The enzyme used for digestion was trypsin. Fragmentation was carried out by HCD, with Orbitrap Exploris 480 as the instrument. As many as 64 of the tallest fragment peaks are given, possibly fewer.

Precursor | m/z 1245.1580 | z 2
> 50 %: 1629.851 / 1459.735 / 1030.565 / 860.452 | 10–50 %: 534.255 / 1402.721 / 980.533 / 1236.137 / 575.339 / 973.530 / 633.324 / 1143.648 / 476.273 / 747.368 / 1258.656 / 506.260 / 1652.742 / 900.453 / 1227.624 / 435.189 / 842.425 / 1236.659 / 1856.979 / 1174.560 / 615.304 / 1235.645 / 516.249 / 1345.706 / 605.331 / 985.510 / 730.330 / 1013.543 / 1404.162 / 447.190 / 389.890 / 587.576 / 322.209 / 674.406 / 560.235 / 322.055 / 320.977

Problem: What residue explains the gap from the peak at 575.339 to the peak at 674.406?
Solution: For a gap of 99.067, the match is valine (V), with residue mass 99.068.

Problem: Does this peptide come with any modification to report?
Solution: None to report.

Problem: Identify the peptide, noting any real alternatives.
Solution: AFTDVVNIGIGGSDLGPAMVVESLK
How sure: firm
Lower-ranked matches: none in contention

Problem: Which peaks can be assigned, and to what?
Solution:
476.273	y4
575.339	y5 +V
674.406	y6 +V
973.530	y9 +PAM
1143.648	y11 +LG
1258.656	y12 +D
1345.706	y13 +S
1402.721	y14 +G
1629.851	y17 +GIG
1856.979	y19 +NI
435.189	b4
534.255	b5 +V
633.324	b6 +V
747.368	b7 +N
860.452	b8 +I
1030.565	b10 +GI
1459.735	b15
516.249	b5-H2O
615.304	b6-H2O
730.330	b7-NH3
900.453	b9-NH3
1013.543	b10-NH3
506.260	a5
605.331	a6
1236.137	parent-H2O++

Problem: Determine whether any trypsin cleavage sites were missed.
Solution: There are none.